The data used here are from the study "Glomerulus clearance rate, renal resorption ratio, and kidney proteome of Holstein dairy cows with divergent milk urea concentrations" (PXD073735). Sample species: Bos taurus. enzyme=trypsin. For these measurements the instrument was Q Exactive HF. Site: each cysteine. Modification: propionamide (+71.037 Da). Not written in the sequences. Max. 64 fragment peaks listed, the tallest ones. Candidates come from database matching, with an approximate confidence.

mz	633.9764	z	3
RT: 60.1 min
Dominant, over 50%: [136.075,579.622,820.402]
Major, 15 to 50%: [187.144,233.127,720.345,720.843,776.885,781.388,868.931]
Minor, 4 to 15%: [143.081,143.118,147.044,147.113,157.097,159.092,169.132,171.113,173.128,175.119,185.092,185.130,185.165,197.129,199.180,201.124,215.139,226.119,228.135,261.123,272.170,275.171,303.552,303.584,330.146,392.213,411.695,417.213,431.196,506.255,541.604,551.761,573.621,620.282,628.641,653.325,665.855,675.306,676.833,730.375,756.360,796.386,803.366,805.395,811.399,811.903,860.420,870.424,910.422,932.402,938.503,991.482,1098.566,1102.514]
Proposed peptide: YPSLSLHGIEGAFSGSGAK plus a sodium ion in place of a proton (+21.982 Da), site not determined
Chance of being right: 90%
Protein match: Cytosolic non-specific dipeptidase (CNDP2, Q3ZC84)
Residues: 311-329
Peaks accounted for: 136.075 (imm. Y); 143.118 (internal-GI-CO); 147.113 (y1); 157.097 (internal-PS-CO); 171.113 (internal-GI); 185.092 (internal-PS); 201.124 (y2-NH3); 233.127 (a2); 261.123 (b2); 275.171 (y3); 330.146 (b3-H2O); 506.255 (y6); 551.761 (y12++); 579.622 (y18+++); 620.282 (y13++); 653.325 (y7); 676.833 (y14++); 720.345 (y15++); 720.843 (y15++ 13C); 776.885 (y16++); 781.388 (y9); 811.399 (y17-H2O++); 811.903 (y17-NH3++); 820.402 (y17++); 860.420 (y18-NH3++); 868.931 (y18++); 932.402 (y10); 1102.514 (y12)